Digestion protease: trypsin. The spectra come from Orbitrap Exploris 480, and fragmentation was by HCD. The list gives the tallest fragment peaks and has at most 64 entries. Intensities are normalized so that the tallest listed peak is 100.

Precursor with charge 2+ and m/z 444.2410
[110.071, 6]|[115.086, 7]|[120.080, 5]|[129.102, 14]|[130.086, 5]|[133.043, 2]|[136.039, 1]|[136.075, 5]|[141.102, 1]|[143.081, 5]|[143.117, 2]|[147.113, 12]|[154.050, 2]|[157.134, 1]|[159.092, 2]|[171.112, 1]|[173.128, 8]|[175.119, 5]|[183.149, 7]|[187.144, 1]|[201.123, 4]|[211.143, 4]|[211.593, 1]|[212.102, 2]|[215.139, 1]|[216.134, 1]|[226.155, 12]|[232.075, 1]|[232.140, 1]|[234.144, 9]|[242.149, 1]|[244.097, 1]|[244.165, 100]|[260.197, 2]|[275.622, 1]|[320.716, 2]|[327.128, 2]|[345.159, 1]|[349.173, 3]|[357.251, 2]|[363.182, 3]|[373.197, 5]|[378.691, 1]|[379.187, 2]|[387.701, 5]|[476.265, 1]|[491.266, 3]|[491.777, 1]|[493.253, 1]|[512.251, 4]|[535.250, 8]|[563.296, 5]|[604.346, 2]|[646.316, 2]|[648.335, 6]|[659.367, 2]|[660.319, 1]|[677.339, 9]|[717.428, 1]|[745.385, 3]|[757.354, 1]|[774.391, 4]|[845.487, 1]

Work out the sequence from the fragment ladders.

The neutral mass calculated from the precursor m/z 444.2410 and charge 2+ is 886.467 Da.

y series, read from the C-terminus, starting from water plus a proton (19.018):
y1 175.119: +156.101 = R
y2 232.140: +57.021 = G
y3 363.182: +131.042 = M
y4 476.265: +113.083 = L/I
y5 563.296: +87.031 = S
y6 677.339: +114.043 = N
y7 774.391: +97.052 = P
Gap between the last y ion and the whole peptide (MH+): 113.08 = L/I

The match is the peptide LPNSLMGR. Its calculated mass is 886.469 Da. The ladders do not distinguish L from I.

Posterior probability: 99%
Fragment matches: 175.12 -> y1, 232.14 -> y2, 363.18 -> y3, 476.27 -> y4, 563.30 -> y5, 677.34 -> y6, 774.39 -> y7, 387.70 -> y7^2, 211.14 -> b2, 660.32 -> y6-NH3, 378.69 -> y7-H2O^2, 379.19 -> y7-NH3^2, 183.15 -> a2